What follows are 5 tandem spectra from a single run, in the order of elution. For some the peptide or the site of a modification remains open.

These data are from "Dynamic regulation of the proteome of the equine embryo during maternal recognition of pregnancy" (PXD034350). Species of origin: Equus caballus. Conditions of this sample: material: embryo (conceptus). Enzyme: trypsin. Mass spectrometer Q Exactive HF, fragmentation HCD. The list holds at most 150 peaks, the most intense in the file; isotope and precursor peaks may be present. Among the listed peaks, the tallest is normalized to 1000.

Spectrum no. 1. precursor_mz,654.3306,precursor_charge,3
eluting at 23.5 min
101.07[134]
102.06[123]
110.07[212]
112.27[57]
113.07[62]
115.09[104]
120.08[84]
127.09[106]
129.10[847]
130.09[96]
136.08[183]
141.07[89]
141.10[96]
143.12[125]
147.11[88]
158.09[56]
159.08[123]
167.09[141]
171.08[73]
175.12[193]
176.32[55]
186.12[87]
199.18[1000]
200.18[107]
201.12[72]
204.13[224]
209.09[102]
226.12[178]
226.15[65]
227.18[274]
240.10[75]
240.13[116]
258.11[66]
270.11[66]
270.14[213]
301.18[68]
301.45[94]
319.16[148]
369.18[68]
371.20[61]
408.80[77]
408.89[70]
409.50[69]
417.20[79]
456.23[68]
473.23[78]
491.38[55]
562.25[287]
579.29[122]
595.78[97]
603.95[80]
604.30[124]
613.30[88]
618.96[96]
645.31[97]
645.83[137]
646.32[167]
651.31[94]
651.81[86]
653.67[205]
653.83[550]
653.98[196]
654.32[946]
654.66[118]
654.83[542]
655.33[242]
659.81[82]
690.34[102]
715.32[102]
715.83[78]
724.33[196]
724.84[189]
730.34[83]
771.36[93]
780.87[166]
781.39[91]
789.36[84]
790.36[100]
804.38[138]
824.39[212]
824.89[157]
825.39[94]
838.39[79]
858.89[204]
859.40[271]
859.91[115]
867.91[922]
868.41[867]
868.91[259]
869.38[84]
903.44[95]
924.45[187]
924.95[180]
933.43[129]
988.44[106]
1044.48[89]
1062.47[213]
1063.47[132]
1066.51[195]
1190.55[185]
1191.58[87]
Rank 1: IISSIEQKEENKGGED[Carbamidomethyl]K
ID confidence: 0.70
Other possibilities: none
Assignments:
101.07,immonium Q
102.06,immonium E
129.10,y1-H2O
130.09,y1-NH3
147.11,y1
186.12,internal-KG
199.18,a2
200.18,a2 isotope
201.12,internal-IS
227.18,b2
240.10,internal-EQ-H2O
258.11,internal-EQ
319.16,y2
417.20,internal-SSIE
562.25,y5
595.78,y10^2
651.31,y11-NH3^2
651.81,y11-NH3^2 isotope
659.81,y11^2
690.34,y6
715.32,y12-H2O^2
715.83,y12-H2O^2 isotope
724.33,y12^2
724.84,y12^2 isotope
780.87,y13^2
804.38,y7
824.39,y14^2
824.89,y14^2 isotope
825.39,y14^2 2nd isotope
859.40,y15-NH3^2
867.91,y15^2
868.41,y15^2 isotope
868.91,y15^2 2nd isotope
924.45,y16^2
924.95,y16^2 isotope
933.43,y8
1062.47,y9
1063.47,y9 isotope
1190.55,y10

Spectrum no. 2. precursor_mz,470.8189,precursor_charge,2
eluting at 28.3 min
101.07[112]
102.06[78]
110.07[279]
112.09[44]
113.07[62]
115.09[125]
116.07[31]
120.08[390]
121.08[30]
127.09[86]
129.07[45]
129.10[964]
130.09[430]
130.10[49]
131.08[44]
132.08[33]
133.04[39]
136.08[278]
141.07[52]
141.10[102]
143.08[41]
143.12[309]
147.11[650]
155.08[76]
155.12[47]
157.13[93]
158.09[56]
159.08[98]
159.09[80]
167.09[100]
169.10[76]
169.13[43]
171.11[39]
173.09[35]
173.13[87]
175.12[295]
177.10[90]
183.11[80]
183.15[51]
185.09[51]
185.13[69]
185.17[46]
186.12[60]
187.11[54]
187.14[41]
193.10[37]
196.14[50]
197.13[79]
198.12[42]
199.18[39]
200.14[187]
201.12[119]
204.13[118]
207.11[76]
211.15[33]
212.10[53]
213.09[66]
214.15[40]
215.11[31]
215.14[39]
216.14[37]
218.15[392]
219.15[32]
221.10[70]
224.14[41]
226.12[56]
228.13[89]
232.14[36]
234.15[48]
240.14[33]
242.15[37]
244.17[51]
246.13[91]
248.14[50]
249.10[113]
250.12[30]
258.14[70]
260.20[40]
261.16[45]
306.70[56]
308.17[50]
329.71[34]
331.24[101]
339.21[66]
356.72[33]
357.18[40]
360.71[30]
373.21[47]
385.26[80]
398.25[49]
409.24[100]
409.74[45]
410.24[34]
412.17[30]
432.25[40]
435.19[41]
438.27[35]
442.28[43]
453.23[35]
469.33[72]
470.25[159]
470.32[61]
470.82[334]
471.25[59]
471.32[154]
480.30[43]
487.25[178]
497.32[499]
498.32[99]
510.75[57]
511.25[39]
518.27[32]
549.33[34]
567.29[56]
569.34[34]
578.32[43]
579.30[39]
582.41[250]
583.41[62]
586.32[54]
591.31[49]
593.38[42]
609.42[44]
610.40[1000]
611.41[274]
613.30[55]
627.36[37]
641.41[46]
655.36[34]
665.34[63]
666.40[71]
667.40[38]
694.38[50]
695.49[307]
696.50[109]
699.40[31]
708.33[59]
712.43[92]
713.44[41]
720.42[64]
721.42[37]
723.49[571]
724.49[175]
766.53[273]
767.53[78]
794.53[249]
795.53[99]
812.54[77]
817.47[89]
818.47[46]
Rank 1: [Carbamidomethyl]-RALVILAK
ID confidence: 0.55
Other possibilities: GIIRGLLAK (confidence 0.10)
Assignments under the best match:
112.09,immonium R-NH3
129.10,y1-H2O
130.09,y1-NH3
130.10,y1-H2O isotope
147.11,y1
200.14,y2-H2O
201.12,y2-NH3
218.15,y2
219.15,y2 isotope
331.24,y3
398.25,b3
470.82,p^2
471.32,p^2 isotope
480.30,b4-NH3
497.32,b4
498.32,b4 isotope
582.41,a5
583.41,a5 isotope
593.38,b5-NH3
610.40,b5
611.41,b5 isotope
695.49,a6
696.50,a6 isotope
723.49,b6
724.49,b6 isotope
766.53,a7
767.53,a7 isotope
794.53,b7
795.53,b7 isotope

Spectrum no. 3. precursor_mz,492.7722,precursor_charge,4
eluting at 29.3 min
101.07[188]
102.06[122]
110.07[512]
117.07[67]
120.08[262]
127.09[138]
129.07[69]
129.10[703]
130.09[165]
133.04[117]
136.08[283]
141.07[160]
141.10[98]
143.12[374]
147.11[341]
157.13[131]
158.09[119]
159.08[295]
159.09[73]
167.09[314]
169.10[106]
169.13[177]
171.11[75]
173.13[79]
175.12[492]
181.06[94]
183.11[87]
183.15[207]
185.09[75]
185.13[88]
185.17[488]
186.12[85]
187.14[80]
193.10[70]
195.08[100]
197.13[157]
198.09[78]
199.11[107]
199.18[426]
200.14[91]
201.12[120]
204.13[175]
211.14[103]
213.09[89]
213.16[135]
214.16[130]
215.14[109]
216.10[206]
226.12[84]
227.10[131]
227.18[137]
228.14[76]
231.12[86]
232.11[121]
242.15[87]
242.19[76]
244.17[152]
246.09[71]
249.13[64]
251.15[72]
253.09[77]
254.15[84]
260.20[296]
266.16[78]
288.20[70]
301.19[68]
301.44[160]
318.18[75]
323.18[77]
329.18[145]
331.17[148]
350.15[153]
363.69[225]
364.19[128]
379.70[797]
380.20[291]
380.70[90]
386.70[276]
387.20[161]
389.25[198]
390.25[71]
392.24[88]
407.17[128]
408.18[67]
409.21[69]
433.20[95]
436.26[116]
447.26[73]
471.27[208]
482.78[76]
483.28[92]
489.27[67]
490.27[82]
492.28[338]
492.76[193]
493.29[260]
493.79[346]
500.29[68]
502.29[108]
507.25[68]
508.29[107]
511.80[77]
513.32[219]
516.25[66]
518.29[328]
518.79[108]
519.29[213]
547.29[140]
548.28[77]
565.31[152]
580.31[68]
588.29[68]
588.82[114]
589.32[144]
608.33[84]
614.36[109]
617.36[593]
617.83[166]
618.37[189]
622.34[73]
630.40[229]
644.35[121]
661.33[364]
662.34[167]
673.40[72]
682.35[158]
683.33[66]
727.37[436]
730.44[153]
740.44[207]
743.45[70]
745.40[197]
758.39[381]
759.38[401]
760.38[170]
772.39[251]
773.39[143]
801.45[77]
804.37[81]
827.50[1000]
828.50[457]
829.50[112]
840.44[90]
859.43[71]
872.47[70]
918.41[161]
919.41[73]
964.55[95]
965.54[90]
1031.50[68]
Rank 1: [Carbamidomethyl]-KHLEINPDHPIVETLR
ID confidence: 0.45
Other possibilities: KH[Carbamidomethyl]LEINPDHPIVETLR (confidence 0.25)
Assignments under the best match:
102.06,immonium E
110.07,immonium H
158.09,y1-NH3
175.12,y1
186.12,b1
288.20,y2
323.18,b2
350.15,internal-PDH
389.25,y3
390.25,y3 isotope
436.26,b3
482.78,y8^2
500.29,y4-H2O
518.29,y4
519.29,y4 isotope
547.29,b4-H2O
548.28,b4-NH3
565.31,b4
580.31,y10-NH3^2
588.82,y10^2
589.32,y10^2 isotope
617.36,y5
730.44,y6
758.39,y13-NH3^2
827.50,y7
828.50,y7 isotope
829.50,y7 2nd isotope
872.47,b7-NH3
964.55,y8

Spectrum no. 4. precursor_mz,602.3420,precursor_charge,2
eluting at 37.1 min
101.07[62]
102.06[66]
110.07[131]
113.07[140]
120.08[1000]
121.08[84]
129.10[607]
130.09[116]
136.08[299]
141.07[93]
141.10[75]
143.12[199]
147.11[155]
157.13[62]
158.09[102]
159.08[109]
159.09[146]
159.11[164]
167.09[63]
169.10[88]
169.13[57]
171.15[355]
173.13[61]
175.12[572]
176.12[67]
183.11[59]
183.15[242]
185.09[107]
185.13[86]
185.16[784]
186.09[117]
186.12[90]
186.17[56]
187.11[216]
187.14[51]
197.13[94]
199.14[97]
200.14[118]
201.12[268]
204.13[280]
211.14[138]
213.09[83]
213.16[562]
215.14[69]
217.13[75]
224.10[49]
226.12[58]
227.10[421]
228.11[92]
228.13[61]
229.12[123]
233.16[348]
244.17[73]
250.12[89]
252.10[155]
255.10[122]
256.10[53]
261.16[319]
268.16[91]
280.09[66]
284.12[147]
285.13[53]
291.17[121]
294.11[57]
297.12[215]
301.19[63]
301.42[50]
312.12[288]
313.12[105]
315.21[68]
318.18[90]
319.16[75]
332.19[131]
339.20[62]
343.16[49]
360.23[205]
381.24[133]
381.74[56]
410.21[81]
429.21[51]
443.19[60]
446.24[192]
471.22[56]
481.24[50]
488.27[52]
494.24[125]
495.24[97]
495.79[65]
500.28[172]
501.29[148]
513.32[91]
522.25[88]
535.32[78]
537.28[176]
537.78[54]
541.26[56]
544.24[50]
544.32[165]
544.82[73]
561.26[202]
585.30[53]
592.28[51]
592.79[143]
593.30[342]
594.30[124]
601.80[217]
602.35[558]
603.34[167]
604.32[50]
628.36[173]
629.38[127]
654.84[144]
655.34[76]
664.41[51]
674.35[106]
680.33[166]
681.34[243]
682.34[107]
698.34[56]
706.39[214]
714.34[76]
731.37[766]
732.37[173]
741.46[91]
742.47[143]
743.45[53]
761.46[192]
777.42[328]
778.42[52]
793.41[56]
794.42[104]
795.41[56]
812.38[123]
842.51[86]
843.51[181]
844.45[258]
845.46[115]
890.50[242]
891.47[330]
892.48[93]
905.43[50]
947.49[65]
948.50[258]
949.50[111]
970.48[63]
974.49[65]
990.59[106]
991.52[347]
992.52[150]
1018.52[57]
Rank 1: not identified

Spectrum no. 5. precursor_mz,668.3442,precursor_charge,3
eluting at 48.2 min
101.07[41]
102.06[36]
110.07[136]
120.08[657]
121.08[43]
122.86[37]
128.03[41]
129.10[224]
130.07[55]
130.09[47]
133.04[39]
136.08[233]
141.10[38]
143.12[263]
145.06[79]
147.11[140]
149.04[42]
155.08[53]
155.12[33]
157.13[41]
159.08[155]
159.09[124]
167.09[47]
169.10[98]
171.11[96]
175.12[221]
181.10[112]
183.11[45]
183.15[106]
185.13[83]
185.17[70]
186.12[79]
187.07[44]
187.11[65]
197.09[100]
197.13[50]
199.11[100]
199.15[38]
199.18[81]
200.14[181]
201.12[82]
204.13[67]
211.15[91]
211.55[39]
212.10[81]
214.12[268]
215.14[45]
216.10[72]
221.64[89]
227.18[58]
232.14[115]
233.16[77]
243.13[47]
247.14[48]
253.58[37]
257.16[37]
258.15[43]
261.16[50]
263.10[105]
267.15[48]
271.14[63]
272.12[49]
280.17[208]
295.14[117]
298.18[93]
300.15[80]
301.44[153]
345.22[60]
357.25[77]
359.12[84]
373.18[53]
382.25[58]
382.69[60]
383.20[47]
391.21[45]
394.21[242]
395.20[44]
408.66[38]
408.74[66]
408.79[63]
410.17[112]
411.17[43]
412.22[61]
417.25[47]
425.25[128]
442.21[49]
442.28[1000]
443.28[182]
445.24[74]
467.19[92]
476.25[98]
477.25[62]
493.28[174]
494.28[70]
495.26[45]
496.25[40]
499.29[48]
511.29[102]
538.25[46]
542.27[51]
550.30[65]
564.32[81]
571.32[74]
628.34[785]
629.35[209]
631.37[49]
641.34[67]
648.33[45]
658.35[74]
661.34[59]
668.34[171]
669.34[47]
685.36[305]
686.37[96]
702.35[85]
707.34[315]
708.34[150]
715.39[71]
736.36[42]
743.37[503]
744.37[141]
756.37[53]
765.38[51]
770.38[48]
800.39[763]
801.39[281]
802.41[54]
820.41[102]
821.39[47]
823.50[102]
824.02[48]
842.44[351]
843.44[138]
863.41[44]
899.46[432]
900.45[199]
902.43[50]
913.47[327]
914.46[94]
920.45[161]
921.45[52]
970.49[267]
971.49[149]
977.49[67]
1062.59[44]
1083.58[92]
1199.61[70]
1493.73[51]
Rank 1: VNPTVFFDIAVD[Carbamidomethyl]GEPLGR
ID confidence: 0.60
Other possibilities: VNPTVFFDIAVDGE[Carbamidomethyl]PLGR (confidence 0.10)
Assignments under the best match:
102.06,immonium E
120.08,immonium F
121.08,immonium F isotope
143.12,internal-AV-CO
157.13,internal-IA-CO
159.08,internal-GE-CO
171.11,internal-AV
175.12,y1
181.10,internal-PT-H2O
183.11,internal-TV-H2O
183.15,internal-PL-CO
185.13,internal-IA
186.12,a2
187.07,internal-GE
197.09,b2-NH3
199.11,internal-PT
201.12,internal-TV
211.15,internal-PL
212.10,internal-NP
214.12,b2
221.64,y4^2
232.14,y2
247.14,internal-VF
263.10,internal-FD
267.15,internal-FF-CO
272.12,internal-VD[Carbamidomethyl]
280.17,internal-PTV-H2O
295.14,internal-FF
298.18,internal-PTV
300.15,internal-DIA
345.22,y3
359.12,internal-D[Carbamidomethyl]GE
394.21,b4-H2O
410.17,internal-FFD
411.17,internal-FFD isotope
412.22,b4
425.25,y4-NH3
442.28,y4
443.28,y4 isotope
445.24,internal-PTVF
493.28,b5-H2O
511.29,b5
571.32,y5
628.34,y6
629.35,y6 isotope
658.35,b6
668.34,p^3
707.34,internal-PTVFFD
708.34,internal-PTVFFD isotope
800.39,y7
801.39,y7 isotope
899.46,y8
902.43,b8-H2O
920.45,b8
921.45,b8 isotope
970.49,y9
971.49,y9 isotope
1083.58,y10